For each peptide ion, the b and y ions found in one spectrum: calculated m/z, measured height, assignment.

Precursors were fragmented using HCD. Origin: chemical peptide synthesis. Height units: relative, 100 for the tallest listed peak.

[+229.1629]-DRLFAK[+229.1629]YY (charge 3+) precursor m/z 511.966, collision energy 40
182.081 : 42 y1
251.153 : 100 b2++
307.695 : 12 b3++
345.145 : 45 y2
345.197 : 57 b1
381.229 : 10 b4++
416.748 : 15 b5++
501.298 : 9 b2
595.350 : 58 y7++
702.402 : 63 y3
761.451 : 6 b4
773.440 : 57 y4
832.488 : 42 b5
920.508 : 22 y5
1033.592 : 13 y6

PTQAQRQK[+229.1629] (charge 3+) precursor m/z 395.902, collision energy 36
199.108 : 6 b2
330.721 : 3 y3++
376.276 : 17 y1
394.751 : 4 y4++
430.269 : 19 y5++
494.298 : 43 y6++
504.334 : 14 y2
544.822 : 100 y7++
660.435 : 1 y3

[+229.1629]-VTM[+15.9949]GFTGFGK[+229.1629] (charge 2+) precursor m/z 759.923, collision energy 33
329.239 : 100 b1
376.276 : 25 y1
430.286 : 41 b2
433.297 : 37 y2
577.322 : 11 b3
580.366 : 16 y3
595.807 : 2 y9++
634.343 : 5 b4
637.387 : 47 y4
738.435 : 46 y5
781.412 : 10 b5
882.459 : 5 b6
885.503 : 11 y6
942.525 : 27 y7
1086.549 : 4 b8
1089.560 : 5 y8
1143.571 : 2 b9
1190.608 : 14 y9

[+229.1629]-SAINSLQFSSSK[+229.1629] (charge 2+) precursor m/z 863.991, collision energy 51
317.202 : 100 b1
376.276 : 9 y1
388.239 : 82 b2
463.308 : 5 y2
501.323 : 28 b3
550.340 : 4 y3
615.366 : 36 b4
637.372 : 3 y4
702.398 : 12 b5
784.440 : 1 y5
815.482 : 2 b6
943.541 : 1 b7

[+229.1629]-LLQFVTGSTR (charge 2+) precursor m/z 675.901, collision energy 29
175.119 : 50 y1
343.254 : 88 b1
420.220 : 12 y4
456.338 : 56 b2
521.268 : 25 y5
584.397 : 50 b3
620.336 : 19 y6
731.465 : 44 b4
767.405 : 38 y7
830.534 : 50 b5
895.463 : 56 y8
931.581 : 31 b6
988.603 : 12 b7
1008.547 : 100 y9
1075.635 : 19 b8

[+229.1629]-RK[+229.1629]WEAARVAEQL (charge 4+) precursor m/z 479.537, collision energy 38
132.102 : 31 y1
193.639 : 2 b1++
310.541 : 1 b3+++
353.555 : 9 b4+++
372.268 : 4 b2++
377.234 : 3 b5+++
386.271 : 3 b1
400.913 : 2 b6+++
452.947 : 18 b7+++
485.970 : 6 b8+++
509.649 : 14 b9+++
529.829 : 5 b4++
552.663 : 100 b10+++
565.348 : 2 b5++
595.349 : 36 b11+++
600.866 : 4 b6++
828.491 : 2 b10++
857.484 : 1 y8

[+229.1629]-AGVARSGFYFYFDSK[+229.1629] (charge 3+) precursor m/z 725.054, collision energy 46
120.081 : 100 immonium F
301.207 : 17 b1
342.721 : 6 b5++
358.229 : 20 b2
376.276 : 34 y1
414.748 : 3 b7++
457.297 : 34 b3
463.308 : 55 y2
488.282 : 5 b8++
528.334 : 15 b4
569.814 : 7 b9++
578.335 : 16 y3
643.348 : 4 b10++
684.435 : 3 b5
725.403 : 14 y4
828.489 : 1 b7
855.927 : 2 b13++
888.466 : 4 y5
975.557 : 2 b8
1035.535 : 2 y6
1138.621 : 2 b9

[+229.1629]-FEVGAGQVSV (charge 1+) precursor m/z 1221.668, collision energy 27
377.239 : 16 b1
506.281 : 45 b2
605.350 : 71 b3
617.325 : 4 y7
662.371 : 29 b4
716.394 : 7 y8
733.408 : 53 b5
790.430 : 27 b6
845.436 : 4 y9
918.488 : 88 b7
1017.557 : 100 b8
1104.589 : 38 b9

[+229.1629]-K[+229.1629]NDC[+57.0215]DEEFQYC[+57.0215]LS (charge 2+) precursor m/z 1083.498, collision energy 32
219.134 : 2 y2
379.165 : 5 y3
587.428 : 6 b1
610.803 : 14 b6++
675.324 : 48 b7++
701.471 : 2 b2
748.858 : 43 b8++
812.888 : 100 b9++
816.498 : 15 b3
894.419 : 25 b10++
974.435 : 15 b11++
976.529 : 1 b4
1030.977 : 3 b12++
1091.556 : 10 b5
1220.598 : 4 b6
1349.641 : 10 b7
1496.709 : 6 b8
1624.768 : 4 b9

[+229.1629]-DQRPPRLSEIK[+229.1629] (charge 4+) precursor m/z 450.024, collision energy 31
315.182 : 4 b3++
345.197 : 48 b1
376.276 : 7 y1
436.912 : 1 b9+++
484.966 : 100 y10+++
489.360 : 3 y2
536.340 : 1 y7++
584.866 : 13 y8++

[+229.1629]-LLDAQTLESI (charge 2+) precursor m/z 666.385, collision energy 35
132.102 : 31 y1
219.134 : 64 y2
343.254 : 34 b1
348.177 : 3 y3
456.338 : 18 b2
571.365 : 84 b3
642.402 : 74 b4
770.461 : 100 b5
871.509 : 94 b6
984.593 : 19 b7
1113.635 : 16 b8

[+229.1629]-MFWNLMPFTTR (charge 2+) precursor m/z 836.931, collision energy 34
175.119 : 39 y1
276.167 : 9 y2
361.211 : 100 b1
377.214 : 7 y3
508.279 : 66 b2
524.283 : 3 y4
621.336 : 50 y5
694.358 : 21 b3
752.376 : 30 y6
808.401 : 62 b4
865.460 : 19 y7
921.485 : 69 b5
979.503 : 38 y8
1052.526 : 76 b6
1165.582 : 42 y9
1296.647 : 6 b8
1312.651 : 64 y10
1498.742 : 6 b10

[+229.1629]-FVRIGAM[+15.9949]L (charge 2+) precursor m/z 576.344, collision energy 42
132.102 : 38 y1
279.137 : 25 y2
377.239 : 100 b1
401.760 : 38 b5++
437.279 : 50 b6++
476.307 : 88 b2
510.797 : 25 b7++